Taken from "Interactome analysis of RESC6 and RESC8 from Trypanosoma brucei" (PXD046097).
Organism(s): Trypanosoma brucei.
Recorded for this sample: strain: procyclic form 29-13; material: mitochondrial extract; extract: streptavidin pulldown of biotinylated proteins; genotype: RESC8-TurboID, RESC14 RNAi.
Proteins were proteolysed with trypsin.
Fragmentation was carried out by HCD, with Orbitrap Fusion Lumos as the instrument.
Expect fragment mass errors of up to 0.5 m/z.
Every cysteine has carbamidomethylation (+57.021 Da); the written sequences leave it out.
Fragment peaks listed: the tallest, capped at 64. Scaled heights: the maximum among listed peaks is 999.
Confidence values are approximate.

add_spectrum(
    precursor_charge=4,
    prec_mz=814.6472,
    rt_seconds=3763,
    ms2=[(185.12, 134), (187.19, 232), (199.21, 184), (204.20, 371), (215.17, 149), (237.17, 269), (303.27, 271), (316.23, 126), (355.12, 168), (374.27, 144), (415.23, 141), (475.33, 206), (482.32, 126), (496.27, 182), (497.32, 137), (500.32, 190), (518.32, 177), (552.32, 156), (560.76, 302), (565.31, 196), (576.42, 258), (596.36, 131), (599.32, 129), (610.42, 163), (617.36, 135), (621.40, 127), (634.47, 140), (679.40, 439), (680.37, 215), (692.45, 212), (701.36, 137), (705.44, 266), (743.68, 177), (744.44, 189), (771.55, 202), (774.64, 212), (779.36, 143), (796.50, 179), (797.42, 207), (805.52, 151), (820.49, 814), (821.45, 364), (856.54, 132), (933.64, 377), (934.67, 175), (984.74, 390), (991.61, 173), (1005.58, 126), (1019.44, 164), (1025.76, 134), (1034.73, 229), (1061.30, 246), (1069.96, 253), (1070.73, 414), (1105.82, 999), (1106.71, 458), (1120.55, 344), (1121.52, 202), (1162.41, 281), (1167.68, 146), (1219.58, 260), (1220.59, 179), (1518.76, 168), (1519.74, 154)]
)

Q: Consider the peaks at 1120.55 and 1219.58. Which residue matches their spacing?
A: Observed 99.03, residue mass 99.07, matched to valine (V).

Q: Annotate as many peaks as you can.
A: 187.19 -> y2-NH3, 204.20 -> y2, 237.17 -> a2, 303.27 -> y3, 374.27 -> y4, 475.33 -> y5, 560.76 -> b9^2, 565.31 -> b4, 576.42 -> y6, 610.42 -> b10^2, 679.40 -> b5, 680.37 -> b5 M+1, 705.44 -> y7, 771.55 -> y15^2, 820.49 -> y8, 821.45 -> y8 M+1, 933.64 -> y9, 934.67 -> y9 M+1, 1005.58 -> b8, 1019.44 -> y20^2, 1025.76 -> b18-H2O^2, 1034.73 -> b18^2, 1069.96 -> b19^2, 1105.82 -> b20^2, 1120.55 -> b9, 1121.52 -> b9 M+1, 1162.41 -> b21^2, 1219.58 -> b10, 1220.59 -> b10 M+1, 1518.76 -> b13, 1519.74 -> b13 M+1

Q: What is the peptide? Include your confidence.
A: TYYHNPNDDVLADPVHDTAALIDETTAVGK
Reliability: 99%

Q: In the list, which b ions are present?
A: b4, b5, b8, b9, b10, b13, b18, b19, b20 and b21.

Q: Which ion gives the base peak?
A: The identity of the m/z 1105.82 peak is b20^2: the first 20 residues (TYYHNPNDDVLADPVHDTAA), charge 2+.

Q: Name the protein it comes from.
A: Phosphodiesterase (Tb09.160.3590, Q38F46), residues 119 to 148.